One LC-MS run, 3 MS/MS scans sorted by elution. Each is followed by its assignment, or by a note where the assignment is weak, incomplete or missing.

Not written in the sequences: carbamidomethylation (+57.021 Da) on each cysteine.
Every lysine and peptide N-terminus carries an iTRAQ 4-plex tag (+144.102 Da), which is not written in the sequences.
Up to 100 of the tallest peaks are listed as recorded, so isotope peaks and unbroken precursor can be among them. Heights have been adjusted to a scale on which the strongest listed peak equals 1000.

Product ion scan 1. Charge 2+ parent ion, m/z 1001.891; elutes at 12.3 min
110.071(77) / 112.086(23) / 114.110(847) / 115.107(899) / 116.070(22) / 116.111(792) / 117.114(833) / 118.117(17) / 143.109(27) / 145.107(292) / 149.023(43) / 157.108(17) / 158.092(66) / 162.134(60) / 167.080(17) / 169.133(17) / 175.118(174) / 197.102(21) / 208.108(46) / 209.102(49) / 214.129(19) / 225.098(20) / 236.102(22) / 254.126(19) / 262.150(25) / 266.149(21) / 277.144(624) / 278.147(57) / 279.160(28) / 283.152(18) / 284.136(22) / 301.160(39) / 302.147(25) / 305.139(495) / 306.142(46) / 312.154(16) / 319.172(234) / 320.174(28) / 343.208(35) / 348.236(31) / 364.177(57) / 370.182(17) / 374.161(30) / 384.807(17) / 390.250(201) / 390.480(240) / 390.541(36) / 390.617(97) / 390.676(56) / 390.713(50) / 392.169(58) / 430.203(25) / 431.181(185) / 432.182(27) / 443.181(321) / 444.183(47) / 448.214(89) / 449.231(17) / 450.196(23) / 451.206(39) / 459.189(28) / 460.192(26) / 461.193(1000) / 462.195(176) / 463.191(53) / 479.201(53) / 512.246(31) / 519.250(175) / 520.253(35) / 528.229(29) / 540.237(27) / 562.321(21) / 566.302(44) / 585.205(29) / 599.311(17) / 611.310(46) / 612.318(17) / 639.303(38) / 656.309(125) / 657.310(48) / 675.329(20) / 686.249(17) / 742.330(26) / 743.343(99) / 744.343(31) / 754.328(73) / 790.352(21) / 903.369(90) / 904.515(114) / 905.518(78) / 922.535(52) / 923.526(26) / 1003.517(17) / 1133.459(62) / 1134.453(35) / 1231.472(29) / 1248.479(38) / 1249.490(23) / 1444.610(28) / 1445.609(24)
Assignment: CSS(+79.97)PVDTECSHAEGSR
Match confidence: 95%
Other candidates: nothing close
Ion assignments: 175.12 = y1 | 262.15 = y2 | 319.17 = y3 | 448.21 = y4 | 519.25 = y5 | 656.31 = y6 | 743.34 = y7 | 903.37 = y8 | 1133.46 = y10 | 1248.48 = y11 | 1444.61 = y13 | 305.14 = b1 | 392.17 = b2 | 157.11 = y1-H2O | 158.09 = y1-NH3 | 301.16 = y3-H2O | 302.15 = y3-NH3 | 430.20 = y4-H2O | 443.18 = y8-H2O++ | 374.16 = b2-H2O | 461.19 = b3-H3PO4 | 277.14 = a1 | 364.18 = a2 | 197.10 = SH-CO internal | 209.10 = HA internal | 225.10 = SH internal | 312.15 = PVD internal | 110.07 = Imm-H | 112.09 = Imm-R-NH3 | 145.11 = intact tag | 114.11 = reporter ion | 115.11 = reporter ion | 116.11 = reporter ion | 117.11 = reporter ion | 118.12 = reporter ion M+1 | 278.15 = a1 M+1 | 306.14 = b1 M+1 | 320.17 = y3 M+1 | 462.20 = b3-H3PO4 M+1 | 520.25 = y5 M+1 | 657.31 = y6 M+1 | 744.34 = y7 M+1 | 1134.45 = y10 M+1 | 1249.49 = y11 M+1 | 1445.61 = y13 M+1

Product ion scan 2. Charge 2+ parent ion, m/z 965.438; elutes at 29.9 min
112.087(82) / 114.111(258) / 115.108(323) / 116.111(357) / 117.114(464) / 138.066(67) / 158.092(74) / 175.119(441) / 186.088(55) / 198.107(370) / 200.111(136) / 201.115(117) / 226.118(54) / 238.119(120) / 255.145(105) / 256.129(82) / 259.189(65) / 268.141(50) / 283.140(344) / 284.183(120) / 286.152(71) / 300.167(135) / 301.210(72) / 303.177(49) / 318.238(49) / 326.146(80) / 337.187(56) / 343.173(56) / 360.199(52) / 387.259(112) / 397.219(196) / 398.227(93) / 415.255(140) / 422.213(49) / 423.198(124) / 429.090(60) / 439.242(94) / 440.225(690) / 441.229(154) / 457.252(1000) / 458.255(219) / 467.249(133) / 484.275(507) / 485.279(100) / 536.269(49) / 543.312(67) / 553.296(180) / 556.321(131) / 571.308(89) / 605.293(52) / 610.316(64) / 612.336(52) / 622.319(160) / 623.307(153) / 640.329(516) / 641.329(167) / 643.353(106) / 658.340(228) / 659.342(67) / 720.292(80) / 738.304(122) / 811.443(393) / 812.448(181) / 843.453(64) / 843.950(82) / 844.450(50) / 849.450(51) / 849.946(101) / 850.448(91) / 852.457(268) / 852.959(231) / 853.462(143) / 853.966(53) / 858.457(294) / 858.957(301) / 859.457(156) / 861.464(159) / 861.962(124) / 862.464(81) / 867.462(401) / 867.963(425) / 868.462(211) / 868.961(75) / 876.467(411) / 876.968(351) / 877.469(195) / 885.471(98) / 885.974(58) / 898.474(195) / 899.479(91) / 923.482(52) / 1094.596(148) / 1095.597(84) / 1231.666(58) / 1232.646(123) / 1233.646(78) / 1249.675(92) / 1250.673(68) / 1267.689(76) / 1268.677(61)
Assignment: RNS(+79.97)SS(+79.97)PVSPASVPGQR
Match confidence: 35%
Other candidates: RNSS(+79.97)S(+79.97)PVSPASVPGQR (30%); RNSSS(+79.97)PVS(+79.97)PASVPGQR (20%); RNS(+79.97)SSPVS(+79.97)PASVPGQR (5%)
Ion assignments (first sequence): 175.12 = y1 | 303.18 = y2 | 360.20 = y3 | 457.25 = y4 | 556.32 = y5 | 643.35 = y6 | 811.44 = y8 | 898.47 = y9 | 1094.60 = y11 | 301.21 = b1 | 415.26 = b2 | 158.09 = y1-NH3 | 286.15 = y2-NH3 | 343.17 = y3-NH3 | 439.24 = y4-H2O | 440.23 = y4-NH3 | 397.22 = y8-H2O++ | 484.28 = b3-H3PO4 | 571.31 = b4-H3PO4 | 738.30 = b5-H3PO4 | 387.26 = a2 | 238.12 = SPA-H2O internal | 256.13 = SPA internal | 283.14 = PGQ internal | 112.09 = Imm-R-NH3 | 114.11 = reporter ion | 115.11 = reporter ion | 116.11 = reporter ion | 117.11 = reporter ion | 441.23 = y4-NH3 M+1 | 458.26 = y4 M+1 | 485.28 = b3-H3PO4 M+1 | 812.45 = y8 M+1 | 899.48 = y9 M+1 | 1095.60 = y11 M+1

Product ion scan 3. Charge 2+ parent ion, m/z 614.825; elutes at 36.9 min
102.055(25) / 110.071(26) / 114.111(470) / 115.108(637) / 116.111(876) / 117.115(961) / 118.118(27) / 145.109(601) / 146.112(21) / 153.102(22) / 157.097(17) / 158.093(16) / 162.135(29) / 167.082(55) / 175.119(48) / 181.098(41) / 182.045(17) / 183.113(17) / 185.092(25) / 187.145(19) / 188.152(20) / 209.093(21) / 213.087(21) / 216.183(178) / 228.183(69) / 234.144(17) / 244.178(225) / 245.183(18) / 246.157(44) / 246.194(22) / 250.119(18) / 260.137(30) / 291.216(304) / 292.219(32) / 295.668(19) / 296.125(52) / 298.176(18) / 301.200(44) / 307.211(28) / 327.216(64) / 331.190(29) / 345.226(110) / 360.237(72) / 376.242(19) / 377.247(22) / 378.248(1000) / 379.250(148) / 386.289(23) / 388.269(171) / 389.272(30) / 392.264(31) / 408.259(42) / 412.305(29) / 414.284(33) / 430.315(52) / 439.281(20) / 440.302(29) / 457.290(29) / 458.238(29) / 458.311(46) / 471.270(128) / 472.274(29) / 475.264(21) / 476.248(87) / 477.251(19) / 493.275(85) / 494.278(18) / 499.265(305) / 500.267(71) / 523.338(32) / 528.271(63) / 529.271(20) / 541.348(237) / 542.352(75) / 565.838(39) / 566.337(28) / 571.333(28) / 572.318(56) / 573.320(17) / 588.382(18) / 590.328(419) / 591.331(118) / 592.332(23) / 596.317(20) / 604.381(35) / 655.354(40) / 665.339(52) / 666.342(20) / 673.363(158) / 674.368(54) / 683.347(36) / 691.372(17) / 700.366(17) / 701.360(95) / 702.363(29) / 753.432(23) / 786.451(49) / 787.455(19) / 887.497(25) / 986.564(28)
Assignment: VTLT(+79.97)PDSK
Match confidence: 99%
Other candidates: nothing close
Ion assignments: 291.22 = y1 | 378.25 = y2 | 493.28 = y3 | 590.33 = y4 | 295.67 = y4++ | 244.18 = b1 | 345.23 = b2 | 458.31 = b3 | 360.24 = y2-H2O | 475.26 = y3-H2O | 476.25 = y3-NH3 | 572.32 = y4-H2O | 673.36 = y5-H3PO4 | 786.45 = y6-H3PO4 | 887.50 = y7-H3PO4 | 327.22 = b2-H2O | 440.30 = b3-H2O | 541.35 = b4-H3PO4 | 753.43 = b6-H3PO4 | 216.18 = a1 | 430.32 = a3 | 565.84 = precursor-H3PO4++ | 185.09 = PD-CO internal | 213.09 = PD internal | 145.11 = intact tag | 114.11 = reporter ion | 115.11 = reporter ion | 116.11 = reporter ion | 117.12 = reporter ion | 118.12 = reporter ion M+1 | 146.11 = intact tag M+1 | 245.18 = b1 M+1 | 292.22 = y1 M+1 | 379.25 = y2 M+1 | 477.25 = y3-NH3 M+1 | 494.28 = y3 M+1 | 542.35 = b4-H3PO4 M+1 | 566.34 = precursor-H3PO4++ M+1 | 573.32 = y4-H2O M+1 | 591.33 = y4 M+1 | 592.33 = y4 M+2 | 674.37 = y5-H3PO4 M+1 | 787.46 = y6-H3PO4 M+1

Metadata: Species: Homo sapiens. The sample: strain: HCT116; material: cells; extract: IMAC phosphopeptide enrichment; itraq mix: metastatic clone (116, 117) and non-metastatic parent clone (114, 115). Proteolysis was carried out with trypsin. Mass spectrometer: LTQ Orbitrap Velos.